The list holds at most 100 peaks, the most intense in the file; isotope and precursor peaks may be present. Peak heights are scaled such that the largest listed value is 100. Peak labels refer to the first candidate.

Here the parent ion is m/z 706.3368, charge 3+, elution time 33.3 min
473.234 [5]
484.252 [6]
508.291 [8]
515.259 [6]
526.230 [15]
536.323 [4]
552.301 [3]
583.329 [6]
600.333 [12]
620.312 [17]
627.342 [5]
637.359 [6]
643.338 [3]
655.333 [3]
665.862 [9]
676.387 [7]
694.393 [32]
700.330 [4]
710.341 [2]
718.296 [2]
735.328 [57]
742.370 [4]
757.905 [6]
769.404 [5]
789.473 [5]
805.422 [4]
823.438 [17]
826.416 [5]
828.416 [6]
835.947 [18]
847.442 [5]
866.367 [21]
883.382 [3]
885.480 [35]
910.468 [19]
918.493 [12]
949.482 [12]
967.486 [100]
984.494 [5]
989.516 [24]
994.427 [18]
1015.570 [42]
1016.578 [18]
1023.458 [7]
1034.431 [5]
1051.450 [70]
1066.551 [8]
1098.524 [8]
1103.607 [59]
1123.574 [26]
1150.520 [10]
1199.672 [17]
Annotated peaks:
536.32	y4+
637.36	y5+ +T
694.39	y6+ +G
823.44	y7+ +E
910.47	y8+ +S
967.49	y9+ +G
484.25	y9++
1066.55	y10+ +V
1123.57	y11+ +G
473.23	b4+
620.31	b5+ +F
735.33	b6+ +D
866.37	b7+ +M
994.43	b8+ +Q
1051.45	b9+ +G
526.23	b9++
1150.52	b10+ +V
676.39	y6-H2O+
805.42	y7-H2O+
949.48	y9-H2O+
718.30	b6-NH3+
1034.43	b9-NH3+
1023.46	a9+
700.33	prec-H2O+++
Leading candidate: RGQMFDMQGVGSEGTTFLR
Match probability: 0.99
Mods: none
Molecular formula: C89H141N27O29S2
Theoretical neutral mass: 2115.9830 Da
Mass error: +2.6 ppm
Residues the ladder does not order: R1-M4, T16-R19

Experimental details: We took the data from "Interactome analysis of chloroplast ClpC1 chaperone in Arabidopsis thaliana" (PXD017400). Origin (species): Arabidopsis thaliana. Protease used: trypsin. The instrument used was Q Exactive.